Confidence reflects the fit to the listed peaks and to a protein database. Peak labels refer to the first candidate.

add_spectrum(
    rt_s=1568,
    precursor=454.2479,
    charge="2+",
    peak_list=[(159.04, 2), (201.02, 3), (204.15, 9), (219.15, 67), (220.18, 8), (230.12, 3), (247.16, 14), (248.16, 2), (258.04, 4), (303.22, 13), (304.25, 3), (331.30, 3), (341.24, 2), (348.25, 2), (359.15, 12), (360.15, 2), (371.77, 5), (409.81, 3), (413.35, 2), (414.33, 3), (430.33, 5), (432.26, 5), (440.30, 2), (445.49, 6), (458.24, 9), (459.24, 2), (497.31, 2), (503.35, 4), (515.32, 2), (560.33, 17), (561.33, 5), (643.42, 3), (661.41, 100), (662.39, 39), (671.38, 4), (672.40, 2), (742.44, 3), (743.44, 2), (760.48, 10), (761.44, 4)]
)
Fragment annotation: y2 at 204.15 | a2 at 219.15 | b2 at 247.16 | y3 at 303.22 | b3 at 348.25 | y4-H2O at 414.33 | y4 at 432.26 | b5-H2O at 458.24 | b5-H2O isotope at 459.24 | y5 at 503.35 | y6 at 560.33 | y6 isotope at 561.33 | y7-H2O at 643.42 | y7 at 661.41 | y7 isotope at 662.39 | y8-H2O at 742.44 | y8 at 760.48 | b8 at 761.44
Candidate sequences:
* FVTGAEVGK	0.99
Modified residues: none | Monoisotopic mass: 906.4811 Da | Intensity explained: 79% | Bond coverage: 8 of 8 | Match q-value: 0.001 | Precursor neutral mass: 906.481 Da

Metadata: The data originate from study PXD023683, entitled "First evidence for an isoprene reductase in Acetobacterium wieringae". Sample conditions: organism: enrichment culture (Acetobacterium wieringae and Comamonas sp.); material: cells; medium: H2/bicarbonate minimal medium; treatment: isoprene; time: 10 days. Digestion protease: trypsin. The fragmentation method was HCD, and the measurements were made on Orbitrap Fusion Lumos. Fragments were measured at unit resolution, so match them within 0.5 m/z.